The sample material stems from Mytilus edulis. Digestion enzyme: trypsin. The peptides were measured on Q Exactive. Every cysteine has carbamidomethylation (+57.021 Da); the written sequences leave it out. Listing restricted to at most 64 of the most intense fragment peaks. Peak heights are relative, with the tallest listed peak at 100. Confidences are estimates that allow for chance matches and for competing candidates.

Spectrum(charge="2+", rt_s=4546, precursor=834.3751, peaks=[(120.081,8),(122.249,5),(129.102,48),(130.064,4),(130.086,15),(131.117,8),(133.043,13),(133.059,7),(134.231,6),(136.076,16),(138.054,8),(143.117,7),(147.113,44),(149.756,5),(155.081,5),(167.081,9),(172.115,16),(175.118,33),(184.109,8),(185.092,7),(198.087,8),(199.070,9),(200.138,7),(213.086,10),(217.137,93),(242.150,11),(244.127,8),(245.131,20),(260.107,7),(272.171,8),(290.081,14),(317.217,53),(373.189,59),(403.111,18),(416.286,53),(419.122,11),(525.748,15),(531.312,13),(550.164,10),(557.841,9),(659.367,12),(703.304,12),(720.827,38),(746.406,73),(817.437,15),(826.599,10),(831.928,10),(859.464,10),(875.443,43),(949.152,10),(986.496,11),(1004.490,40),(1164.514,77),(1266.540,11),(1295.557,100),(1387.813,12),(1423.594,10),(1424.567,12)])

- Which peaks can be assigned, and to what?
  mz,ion
147.113,y1
317.217,y3
416.286,y4
531.312,y5
659.367,y6
746.406,y7
875.443,y8
1004.490,y9
1164.514,y10
1295.557,y11
245.131,b2
373.189,b3
129.102,y1-18
130.086,y1-17
703.304,y12-18^2
217.137,a2
242.150,internal-LQ
260.107,internal-QM
290.081,internal-CE
419.122,internal-CEE
550.164,internal-MCEE
133.043,immonium C(cam)

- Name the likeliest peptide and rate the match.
  MLQMCEESQDVGIK, 0.99

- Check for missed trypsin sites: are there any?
  No site was missed.

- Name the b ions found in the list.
  b2 and b3.

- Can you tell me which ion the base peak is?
  m/z 1295.557: y11, the last 11 residues (MCEESQDVGIK), charge 1+.

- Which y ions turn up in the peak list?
  y1, y3, y4, y5, y6, y7, y8, y9, y10 and y11.